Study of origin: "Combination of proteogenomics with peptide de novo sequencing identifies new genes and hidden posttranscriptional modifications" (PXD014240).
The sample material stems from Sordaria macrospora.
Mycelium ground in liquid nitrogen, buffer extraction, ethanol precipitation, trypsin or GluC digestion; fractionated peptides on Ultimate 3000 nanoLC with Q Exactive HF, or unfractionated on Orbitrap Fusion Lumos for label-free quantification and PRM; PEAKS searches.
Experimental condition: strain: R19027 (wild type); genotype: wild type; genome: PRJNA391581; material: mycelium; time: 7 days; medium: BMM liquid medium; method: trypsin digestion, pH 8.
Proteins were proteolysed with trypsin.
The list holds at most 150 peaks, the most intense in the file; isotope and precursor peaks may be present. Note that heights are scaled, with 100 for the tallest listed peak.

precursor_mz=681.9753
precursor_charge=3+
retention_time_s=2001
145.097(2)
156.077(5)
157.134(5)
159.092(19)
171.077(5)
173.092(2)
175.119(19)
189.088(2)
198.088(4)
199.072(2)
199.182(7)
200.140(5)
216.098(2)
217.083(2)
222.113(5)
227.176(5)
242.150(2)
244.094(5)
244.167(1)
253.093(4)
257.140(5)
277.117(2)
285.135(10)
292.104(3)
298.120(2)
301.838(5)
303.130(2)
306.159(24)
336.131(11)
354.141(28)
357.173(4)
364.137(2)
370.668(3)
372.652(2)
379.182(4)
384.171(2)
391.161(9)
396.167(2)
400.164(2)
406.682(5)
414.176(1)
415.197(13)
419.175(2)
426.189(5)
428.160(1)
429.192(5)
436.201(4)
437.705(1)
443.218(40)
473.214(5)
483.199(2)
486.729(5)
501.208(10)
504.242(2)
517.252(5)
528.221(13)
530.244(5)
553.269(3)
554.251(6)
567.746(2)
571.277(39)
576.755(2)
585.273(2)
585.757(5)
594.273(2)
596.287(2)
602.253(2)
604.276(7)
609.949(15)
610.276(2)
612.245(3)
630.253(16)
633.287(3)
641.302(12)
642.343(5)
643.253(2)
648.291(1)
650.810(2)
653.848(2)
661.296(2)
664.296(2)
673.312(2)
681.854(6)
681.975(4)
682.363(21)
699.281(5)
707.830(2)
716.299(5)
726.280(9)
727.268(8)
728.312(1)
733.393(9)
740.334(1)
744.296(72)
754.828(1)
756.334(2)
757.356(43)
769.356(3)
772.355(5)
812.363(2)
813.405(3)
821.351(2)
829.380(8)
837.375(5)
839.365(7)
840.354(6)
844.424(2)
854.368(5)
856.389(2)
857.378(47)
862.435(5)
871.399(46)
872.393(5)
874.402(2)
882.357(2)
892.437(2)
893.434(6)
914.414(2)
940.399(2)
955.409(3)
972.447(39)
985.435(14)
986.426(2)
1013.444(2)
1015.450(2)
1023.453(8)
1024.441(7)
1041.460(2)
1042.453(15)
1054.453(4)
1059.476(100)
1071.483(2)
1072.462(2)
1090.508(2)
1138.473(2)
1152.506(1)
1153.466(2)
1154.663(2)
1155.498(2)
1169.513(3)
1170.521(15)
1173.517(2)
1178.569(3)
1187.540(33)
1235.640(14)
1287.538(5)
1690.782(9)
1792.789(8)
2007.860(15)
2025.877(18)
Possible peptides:
- TDHFENIQSTNWQHMR | 99%
PTMs: none; Elemental formula: C87H126N28O28S; Monoisotopic mass: 2042.9017 Da; Error: +1.2 ppm; Matched intensity: 74%; Cleavages seen: 15 of 15; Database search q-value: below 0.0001; Protein: Glutamate--cysteine ligase (SMACR_03225, A0A8S8ZUE6)
Assignments:
| m/z | ion |
|---|---|
| 175.12 | y1 +R |
| 306.16 | y2 +M |
| 443.22 | y3 +H |
| 222.11 | y3^2+ |
| 571.28 | y4 +Q |
| 757.36 | y5 +W |
| 379.18 | y5^2+ |
| 871.40 | y6 +N |
| 436.20 | y6^2+ |
| 972.45 | y7 +T |
| 486.73 | y7^2+ |
| 1059.48 | y8 +S |
| 530.24 | y8^2+ |
| 1187.54 | y9 +Q |
| 594.27 | y9^2+ |
| 650.81 | y10^2+ +I |
| 707.83 | y11^2+ +N |
| 772.36 | y12^2+ +E |
| 1690.78 | y13 +F |
| 914.41 | y14^2+ +H |
| 609.95 | y14^3+ |
| 648.29 | y15^3+ +D |
| 217.08 | b2 +TD |
| 354.14 | b3 +H |
| 501.21 | b4 +F |
| 630.25 | b5 +E |
| 744.30 | b6 +N |
| 372.65 | b6^2+ |
| 857.38 | b7 +I |
| 429.19 | b7^2+ |
| 985.44 | b8 +Q |
| 1072.46 | b9 +S |
| 1173.52 | b10 +T |
| 426.19 | y3-NH3 |
| 553.27 | y4-H2O |
| 554.25 | y4-NH3 |
| 740.33 | y5-NH3 |
| 370.67 | y5-NH3^2+ |
| 854.37 | y6-NH3 |
| 1041.46 | y8-H2O |
| 1042.45 | y8-NH3 |
| 1170.52 | y9-NH3 |
| 585.27 | y9-H2O^2+ |
| 585.76 | y9-NH3^2+ |
| 837.38 | y13-NH3^2+ |
| 199.07 | b2-H2O |
| 336.13 | b3-H2O |
| 483.20 | b4-H2O |
| 612.25 | b5-H2O |
| 726.28 | b6-H2O |
| 727.27 | b6-NH3 |
| 364.14 | b6-NH3^2+ |
| 839.37 | b7-H2O |
| 840.35 | b7-NH3 |
| 1054.45 | b9-H2O |
| 528.22 | b9-NH3^2+ |
| 1155.50 | b10-H2O |
| 728.31 | b12-H2O^2+ |
| 189.09 | a2 |
| 473.21 | a4 |
| 602.25 | a5 |
| 716.30 | a6 |
| 829.38 | a7 |
| 681.98 | prec^3+ |
| 198.09 | int. QS-H2O |
| 216.10 | int. QS |
| 242.15 | int. IQ |
| 244.09 | int. EN |
| 253.09 | int. DH |
| 257.14 | int. HF-CO |
| 277.12 | int. FE |
| 285.14 | int. HF |
| 303.13 | int. STN |
| 391.16 | int. FEN |
| 396.17 | int. HFE-H2O |
| 400.16 | int. DHF |
| 414.18 | int. HFE |
| 504.24 | int. FENI |
| 159.09 | immonium W |